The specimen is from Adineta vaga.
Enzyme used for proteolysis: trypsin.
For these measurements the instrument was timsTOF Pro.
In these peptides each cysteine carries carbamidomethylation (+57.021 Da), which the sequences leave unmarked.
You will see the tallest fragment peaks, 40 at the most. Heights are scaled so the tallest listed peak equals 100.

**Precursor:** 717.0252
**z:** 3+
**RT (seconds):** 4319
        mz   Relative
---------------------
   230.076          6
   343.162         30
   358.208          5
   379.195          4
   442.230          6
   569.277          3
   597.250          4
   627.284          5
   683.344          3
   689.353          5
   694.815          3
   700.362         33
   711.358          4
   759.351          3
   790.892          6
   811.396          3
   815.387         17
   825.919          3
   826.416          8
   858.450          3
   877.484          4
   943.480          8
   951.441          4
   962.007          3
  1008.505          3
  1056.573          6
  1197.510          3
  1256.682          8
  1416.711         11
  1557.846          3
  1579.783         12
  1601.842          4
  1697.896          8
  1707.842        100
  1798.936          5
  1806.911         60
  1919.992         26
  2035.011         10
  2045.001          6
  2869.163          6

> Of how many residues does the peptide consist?
19 residues long.

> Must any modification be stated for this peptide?
Negative.

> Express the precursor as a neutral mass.
M = (m/z − 1.00728) × 3 = 2148.054 Da.

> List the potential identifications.
NDLVGAYCSLLKDPEAEVR, probability 0.99

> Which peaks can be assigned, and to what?
230.08: b2; 343.16: b3; 442.23: b4; 683.34: y6-NH3; 700.36: y6; 711.36: prec-NH3+++; 815.39: y7; 825.92: y14++; 943.48: y8; 1056.57: y9; 1256.68: y11; 1416.71: y12; 1579.78: y13; 1707.84: y15; 1806.91: y16; 1919.99: y17; 2035.01: y18

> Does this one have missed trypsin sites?
1, C-terminal to K12.